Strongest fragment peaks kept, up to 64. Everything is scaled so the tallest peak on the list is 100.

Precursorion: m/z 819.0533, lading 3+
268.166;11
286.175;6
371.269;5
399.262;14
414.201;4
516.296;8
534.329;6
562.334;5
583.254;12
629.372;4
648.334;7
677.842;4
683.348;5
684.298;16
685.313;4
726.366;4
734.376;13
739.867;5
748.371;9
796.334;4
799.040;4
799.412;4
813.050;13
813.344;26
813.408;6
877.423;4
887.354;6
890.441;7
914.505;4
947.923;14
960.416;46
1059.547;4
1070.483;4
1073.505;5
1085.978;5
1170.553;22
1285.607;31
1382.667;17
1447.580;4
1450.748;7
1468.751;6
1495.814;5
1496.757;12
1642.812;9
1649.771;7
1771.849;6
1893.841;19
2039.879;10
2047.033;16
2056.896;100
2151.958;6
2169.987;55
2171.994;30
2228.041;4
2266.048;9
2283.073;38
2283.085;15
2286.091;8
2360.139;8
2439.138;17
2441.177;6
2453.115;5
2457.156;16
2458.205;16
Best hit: ATLLYDEIDHNPLFETFC(+57.02)EK
Reliability: secure
Lower-ranked matches: n/a
Chemical formula: C111H163N25O36S
Monoisotopic mass: 2454.1413 Da
Intensity explained: 65%
Bond coverage: 11 of 19
Protein match: Phosphoserine aminotransferase (serC, A0A3M7LCU4)
Species: Chryseobacterium nematophagum
Measured neutral mass: 2454.138 Da
Peak labels:
b3-H2O 268.17
b3 286.18
a4 371.27
b4 399.26
a5 534.33
b5 562.33
y4 583.25
y5 684.30
b13-NH3^2+ 739.87
b13^2+ 748.37
y6-NH3 796.33
parent-H2O^3+ 813.05
y6 813.34
b14-NH3^2+ 813.41
b15-H2O^2+ 877.42
y7 960.42
y8 1073.51
y9 1170.55
b11 1285.61
b12 1382.67
b14 1642.81
y13 1649.77
b15 1771.85
y15 1893.84
y16-NH3 2039.88
y16 2056.90
y17-H2O 2151.96
y17 2169.99
y18-NH3 2266.05
y18 2283.07

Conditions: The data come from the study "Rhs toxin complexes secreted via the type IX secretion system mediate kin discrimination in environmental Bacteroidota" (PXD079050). Derived from Chryseobacterium nematophagum. The sample: material: culture supernatant (secreted proteins); genotype: wild type; time: overnight culture; extract: TCA precipitation. The peptides result from digestion with trypsin. MS used: timsTOF HT.